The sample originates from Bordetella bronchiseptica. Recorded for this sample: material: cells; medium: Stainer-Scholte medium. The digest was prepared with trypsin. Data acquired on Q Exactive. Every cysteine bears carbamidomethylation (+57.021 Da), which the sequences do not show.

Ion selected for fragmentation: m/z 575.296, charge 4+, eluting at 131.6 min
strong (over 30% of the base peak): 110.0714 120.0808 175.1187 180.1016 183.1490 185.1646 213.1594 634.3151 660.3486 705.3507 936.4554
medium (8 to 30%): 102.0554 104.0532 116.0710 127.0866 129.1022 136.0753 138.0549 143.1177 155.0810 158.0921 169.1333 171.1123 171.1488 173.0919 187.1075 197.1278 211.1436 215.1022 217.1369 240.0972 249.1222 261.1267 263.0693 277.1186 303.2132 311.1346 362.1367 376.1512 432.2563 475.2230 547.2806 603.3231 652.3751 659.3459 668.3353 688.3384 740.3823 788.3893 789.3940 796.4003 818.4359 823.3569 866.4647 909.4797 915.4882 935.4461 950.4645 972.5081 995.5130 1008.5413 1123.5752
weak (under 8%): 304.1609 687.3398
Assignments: {"y1 +R": 175.1187, "y2 +K": 303.2132, "y3 +E": 432.2563, "y4 +D": 547.2806, "y5 +S": 634.3151, "y6 +A": 705.3507, "y7 +I": 818.4359, "y8 +P": 915.4882, "y9 +G": 972.5081, "b2 +IM[Oxidation]": 261.1267, "b3 +D": 376.1512, "b4 +V": 475.2230, "y1-NH3": 158.0921, "y6-H2O": 687.3398, "b2-CH4SO": 197.1278, "internal M[Oxidation]DV": 362.1367, "imm. E": 102.0554, "imm. M": 104.0532}
What it could be:
* IM[Oxidation]DVLGRPIDEAGPIASDEKR | 99%
Molecular formula: C97H164N28O34S | Calculated monoisotopic mass: 2297.1685 Da | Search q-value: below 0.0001 | Protein: ATP synthase subunit beta (atpD, Q7WEM9) | Location: 93-113